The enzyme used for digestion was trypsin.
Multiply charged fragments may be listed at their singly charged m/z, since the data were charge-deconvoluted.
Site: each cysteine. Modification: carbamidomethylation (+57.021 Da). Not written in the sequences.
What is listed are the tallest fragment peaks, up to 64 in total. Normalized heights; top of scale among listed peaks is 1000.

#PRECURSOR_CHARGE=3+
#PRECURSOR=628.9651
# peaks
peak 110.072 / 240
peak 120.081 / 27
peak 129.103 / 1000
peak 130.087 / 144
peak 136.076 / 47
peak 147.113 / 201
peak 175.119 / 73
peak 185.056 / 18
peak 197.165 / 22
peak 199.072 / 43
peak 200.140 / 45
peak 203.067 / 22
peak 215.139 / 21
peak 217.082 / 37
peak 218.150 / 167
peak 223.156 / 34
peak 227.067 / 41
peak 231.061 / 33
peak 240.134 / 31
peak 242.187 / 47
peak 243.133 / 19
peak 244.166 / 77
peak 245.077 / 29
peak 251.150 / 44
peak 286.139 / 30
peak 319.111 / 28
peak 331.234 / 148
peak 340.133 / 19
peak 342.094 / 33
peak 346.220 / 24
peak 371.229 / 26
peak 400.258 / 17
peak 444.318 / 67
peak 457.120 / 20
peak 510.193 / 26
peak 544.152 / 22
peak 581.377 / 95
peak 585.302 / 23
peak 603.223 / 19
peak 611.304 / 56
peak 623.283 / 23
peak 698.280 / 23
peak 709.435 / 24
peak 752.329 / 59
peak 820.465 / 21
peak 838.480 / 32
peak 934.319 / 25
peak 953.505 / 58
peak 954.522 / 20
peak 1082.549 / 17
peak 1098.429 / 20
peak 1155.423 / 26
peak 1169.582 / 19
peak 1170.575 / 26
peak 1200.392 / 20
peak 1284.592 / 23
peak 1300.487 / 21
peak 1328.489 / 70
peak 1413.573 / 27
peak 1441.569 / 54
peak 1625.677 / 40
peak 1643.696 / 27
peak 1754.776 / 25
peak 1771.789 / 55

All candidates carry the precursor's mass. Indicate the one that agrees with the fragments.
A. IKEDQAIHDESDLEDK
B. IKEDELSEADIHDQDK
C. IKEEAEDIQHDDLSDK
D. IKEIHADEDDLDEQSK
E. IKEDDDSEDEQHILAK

(E)
Matching b and y ions: 5 for A, 5 for B, 5 for C, 5 for D and 15 for E.

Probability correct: 99%
Assigned peaks: y1-H2O = 129.103; immonium H = 110.072; y1 = 147.113; y2 = 218.150; y3 = 331.234; y1-NH3 = 130.087; y5 = 581.377; y4 = 444.318; y8 = 953.505; y15 = 1771.789; b12 = 1441.569; b2 = 242.187; y2-H2O = 200.140; int. HI = 251.150; int. SE-H2O = 199.072; int. ED-H2O = 227.067; int. SE = 217.082; int. HI-CO = 223.156; int. DD = 231.061; y7 = 838.480; int. ED = 245.077; y14 = 1643.696; a12 = 1413.573; b3 = 371.229; int. DEQH = 510.193; y15-NH3 = 1754.776; y6 = 709.435; int. DS = 203.067; y7-H2O = 820.465; y10 = 1169.582; int. DS-H2O = 185.056; y9 = 1082.549